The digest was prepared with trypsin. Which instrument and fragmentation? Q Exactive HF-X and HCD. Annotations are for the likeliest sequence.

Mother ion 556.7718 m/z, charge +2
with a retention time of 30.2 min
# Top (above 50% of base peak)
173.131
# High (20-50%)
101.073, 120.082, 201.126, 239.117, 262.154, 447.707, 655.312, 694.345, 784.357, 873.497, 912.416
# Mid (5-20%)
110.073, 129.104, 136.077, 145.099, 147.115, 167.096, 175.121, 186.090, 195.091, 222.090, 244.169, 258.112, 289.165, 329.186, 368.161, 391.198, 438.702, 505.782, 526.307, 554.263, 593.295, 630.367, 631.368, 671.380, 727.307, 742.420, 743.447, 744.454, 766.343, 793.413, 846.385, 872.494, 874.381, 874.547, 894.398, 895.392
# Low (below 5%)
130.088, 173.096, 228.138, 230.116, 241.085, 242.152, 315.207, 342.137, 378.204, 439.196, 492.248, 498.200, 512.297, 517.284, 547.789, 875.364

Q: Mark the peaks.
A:
m/z 175.121: y1+
m/z 262.154: y2+
m/z 391.198: y3+
m/z 554.263: y4+
m/z 655.312: y5+
m/z 784.357: y6+
m/z 912.416: y7+
m/z 201.126: b2+
m/z 329.186: b3+
m/z 766.343: y6-H2O+
m/z 894.398: y7-H2O+
m/z 895.392: y7-NH3+
m/z 447.707: y7-H2O++
m/z 173.131: a2+
m/z 230.116: int QE-CO
m/z 242.152: int LQ
m/z 258.112: int QE
m/z 101.073: imm. Q
m/z 136.077: imm. Y

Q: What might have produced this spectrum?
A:
- SLQETYESR, 0.99
Likely also present: THEILVENR (2+), giving b2+ 239.117, y2+ 289.165, b3+ 368.161, y5+ 630.367, y6+ 743.447, y7+ 872.494